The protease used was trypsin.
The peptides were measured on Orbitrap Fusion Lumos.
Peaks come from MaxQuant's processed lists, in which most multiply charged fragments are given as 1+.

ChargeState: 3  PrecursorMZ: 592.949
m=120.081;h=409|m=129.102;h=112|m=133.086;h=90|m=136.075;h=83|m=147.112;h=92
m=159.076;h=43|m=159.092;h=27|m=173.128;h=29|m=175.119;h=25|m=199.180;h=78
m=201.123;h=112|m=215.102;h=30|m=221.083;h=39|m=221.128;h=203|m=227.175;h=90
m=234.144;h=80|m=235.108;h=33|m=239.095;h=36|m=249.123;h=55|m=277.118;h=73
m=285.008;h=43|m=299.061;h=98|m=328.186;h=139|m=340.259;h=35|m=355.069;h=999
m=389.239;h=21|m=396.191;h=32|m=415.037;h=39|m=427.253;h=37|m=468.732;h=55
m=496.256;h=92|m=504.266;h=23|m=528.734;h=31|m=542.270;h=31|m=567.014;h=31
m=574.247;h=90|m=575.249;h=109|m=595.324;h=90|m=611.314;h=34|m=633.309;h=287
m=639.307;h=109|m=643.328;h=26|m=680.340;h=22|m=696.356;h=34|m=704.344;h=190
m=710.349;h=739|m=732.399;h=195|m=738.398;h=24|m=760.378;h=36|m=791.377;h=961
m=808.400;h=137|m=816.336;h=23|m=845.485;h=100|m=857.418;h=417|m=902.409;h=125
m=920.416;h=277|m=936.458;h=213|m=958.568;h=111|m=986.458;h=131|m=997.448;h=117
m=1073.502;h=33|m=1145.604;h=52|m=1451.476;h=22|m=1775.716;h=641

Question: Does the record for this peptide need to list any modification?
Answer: The answer is no.

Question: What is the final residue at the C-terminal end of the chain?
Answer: K, that is, lysine.

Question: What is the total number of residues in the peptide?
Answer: It has 15 residues.

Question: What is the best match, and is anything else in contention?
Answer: KFGYVDFESAEDLEK
Match confidence: high

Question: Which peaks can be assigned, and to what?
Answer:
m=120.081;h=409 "F immonium"|m=129.102;h=112 "y_1-H2O"|m=133.086;h=90 "unassigned"|m=136.075;h=83 "Y immonium"|m=147.112;h=92 "y_1"
m=159.076;h=43 "int. SA"|m=159.092;h=27 "unassigned"|m=173.128;h=29 "unassigned"|m=175.119;h=25 "unassigned"|m=199.180;h=78 "unassigned"
m=201.123;h=112 "unassigned"|m=215.102;h=30 "int. VD"|m=221.083;h=39 "unassigned"|m=221.128;h=203 "unassigned"|m=227.175;h=90 "unassigned"
m=234.144;h=80 "unassigned"|m=235.108;h=33 "unassigned"|m=239.095;h=36 "unassigned"|m=249.123;h=55 "int. FE-CO"|m=277.118;h=73 "int. FE"
m=285.008;h=43 "unassigned"|m=299.061;h=98 "unassigned"|m=328.186;h=139 "unassigned"|m=340.259;h=35 "unassigned"|m=355.069;h=999 "unassigned"
m=389.239;h=21 "y_3"|m=396.191;h=32 "y_7++"|m=415.037;h=39 "unassigned"|m=427.253;h=37 "unassigned"|m=468.732;h=55 "unassigned"
m=496.256;h=92 "b_4"|m=504.266;h=23 "y_4"|m=528.734;h=31 "b_9-NH3++"|m=542.270;h=31 "unassigned"|m=567.014;h=31 "unassigned"
m=574.247;h=90 "unassigned"|m=575.249;h=109 "unassigned"|m=595.324;h=90 "b_5"|m=611.314;h=34 "unassigned"|m=633.309;h=287 "y_5"
m=639.307;h=109 "unassigned"|m=643.328;h=26 "unassigned"|m=680.340;h=22 "unassigned"|m=696.356;h=34 "unassigned"|m=704.344;h=190 "y_6"
m=710.349;h=739 "b_6"|m=732.399;h=195 "unassigned"|m=738.398;h=24 "unassigned"|m=760.378;h=36 "unassigned"|m=791.377;h=961 "y_7"
m=808.400;h=137 "unassigned"|m=816.336;h=23 "unassigned"|m=845.485;h=100 "unassigned"|m=857.418;h=417 "b_7"|m=902.409;h=125 "y_8-H2O"
m=920.416;h=277 "y_8"|m=936.458;h=213 "unassigned"|m=958.568;h=111 "unassigned"|m=986.458;h=131 "b_8"|m=997.448;h=117 "unassigned"
m=1073.502;h=33 "unassigned"|m=1145.604;h=52 "unassigned"|m=1451.476;h=22 "unassigned"|m=1775.716;h=641 "unassigned"

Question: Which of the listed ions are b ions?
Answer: b4, b5, b6, b7 and b8.

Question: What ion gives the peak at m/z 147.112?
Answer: The ion observed at m/z 147.112 is y_1. It represents the last residue (K), charge 1+.